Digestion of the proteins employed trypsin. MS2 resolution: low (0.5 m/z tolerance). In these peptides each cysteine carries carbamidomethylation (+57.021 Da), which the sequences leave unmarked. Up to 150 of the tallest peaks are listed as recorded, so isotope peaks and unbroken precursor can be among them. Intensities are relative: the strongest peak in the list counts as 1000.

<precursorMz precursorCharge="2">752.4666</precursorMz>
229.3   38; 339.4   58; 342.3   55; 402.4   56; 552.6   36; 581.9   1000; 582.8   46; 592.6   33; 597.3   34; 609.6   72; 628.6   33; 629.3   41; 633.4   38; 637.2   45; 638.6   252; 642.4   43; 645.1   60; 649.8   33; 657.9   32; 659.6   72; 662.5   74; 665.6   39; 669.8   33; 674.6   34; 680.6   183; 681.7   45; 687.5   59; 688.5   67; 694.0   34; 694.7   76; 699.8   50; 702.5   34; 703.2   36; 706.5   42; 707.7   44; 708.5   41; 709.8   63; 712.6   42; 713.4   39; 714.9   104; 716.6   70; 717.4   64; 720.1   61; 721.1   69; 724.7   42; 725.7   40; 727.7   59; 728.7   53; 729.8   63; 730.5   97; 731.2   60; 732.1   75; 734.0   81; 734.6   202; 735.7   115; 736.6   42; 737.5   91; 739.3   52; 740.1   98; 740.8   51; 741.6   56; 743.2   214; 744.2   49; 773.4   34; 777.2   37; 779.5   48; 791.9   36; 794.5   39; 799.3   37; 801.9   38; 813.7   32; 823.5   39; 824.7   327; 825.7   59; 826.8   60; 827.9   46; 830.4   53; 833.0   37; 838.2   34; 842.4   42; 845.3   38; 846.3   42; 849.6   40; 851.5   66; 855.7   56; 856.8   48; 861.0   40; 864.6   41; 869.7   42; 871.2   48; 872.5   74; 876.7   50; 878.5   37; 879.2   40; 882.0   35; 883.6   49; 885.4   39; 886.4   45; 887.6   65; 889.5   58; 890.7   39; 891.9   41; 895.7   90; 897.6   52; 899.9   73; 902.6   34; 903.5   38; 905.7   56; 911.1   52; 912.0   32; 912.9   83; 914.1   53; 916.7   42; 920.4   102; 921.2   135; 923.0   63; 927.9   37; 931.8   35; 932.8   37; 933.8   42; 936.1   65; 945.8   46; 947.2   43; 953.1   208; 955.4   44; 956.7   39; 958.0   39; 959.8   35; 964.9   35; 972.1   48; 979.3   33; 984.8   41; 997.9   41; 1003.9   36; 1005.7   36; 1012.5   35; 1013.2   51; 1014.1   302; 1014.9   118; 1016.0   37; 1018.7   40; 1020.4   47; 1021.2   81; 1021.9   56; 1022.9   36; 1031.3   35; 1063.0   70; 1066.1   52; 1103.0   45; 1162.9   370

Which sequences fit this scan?
VEIPLGAPLLVGGLR
Confidence: almost certain, 99%

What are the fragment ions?
- 229.3: b2
- 342.3: b3
- 402.4: y4
- 581.9: y12(2+)
- 609.6: b6
- 638.6: y13(2+)
- 662.5: b7-H2O
- 680.6: b7
- 681.7: b7 iso1
- 727.7: y7
- 824.7: y8
- 825.7: y8 iso1
- 895.7: y9
- 1162.9: y12